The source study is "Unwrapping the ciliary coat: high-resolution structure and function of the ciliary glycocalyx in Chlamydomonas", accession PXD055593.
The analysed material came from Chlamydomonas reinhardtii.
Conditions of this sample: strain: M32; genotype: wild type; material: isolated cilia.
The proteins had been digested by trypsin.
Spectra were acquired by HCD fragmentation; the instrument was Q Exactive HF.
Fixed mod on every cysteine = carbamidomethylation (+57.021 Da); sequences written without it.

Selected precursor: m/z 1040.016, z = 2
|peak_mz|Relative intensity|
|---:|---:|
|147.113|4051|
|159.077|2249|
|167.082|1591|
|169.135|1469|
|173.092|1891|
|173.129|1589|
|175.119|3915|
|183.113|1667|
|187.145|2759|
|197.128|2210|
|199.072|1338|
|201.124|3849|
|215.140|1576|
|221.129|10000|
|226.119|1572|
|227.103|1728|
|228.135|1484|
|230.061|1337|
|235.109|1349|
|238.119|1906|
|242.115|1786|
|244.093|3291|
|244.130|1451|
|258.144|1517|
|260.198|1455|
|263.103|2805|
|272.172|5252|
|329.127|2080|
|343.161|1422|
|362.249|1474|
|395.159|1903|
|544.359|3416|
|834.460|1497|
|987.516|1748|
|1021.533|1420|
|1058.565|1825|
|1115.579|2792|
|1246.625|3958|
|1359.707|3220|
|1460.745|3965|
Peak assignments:
ion	m/z
y1	147.113
y12	1460.745
y10	1246.625
y4	544.359
y11	1359.707
b2	263.103
y9	1115.579
y8	987.516
a2	235.109
Call: FDDQLTLMQQEADQIRK (prob. 99%)
Matched intensity: 28%
Cleavages seen: 8 of 16
Termini: one end was not made by the enzyme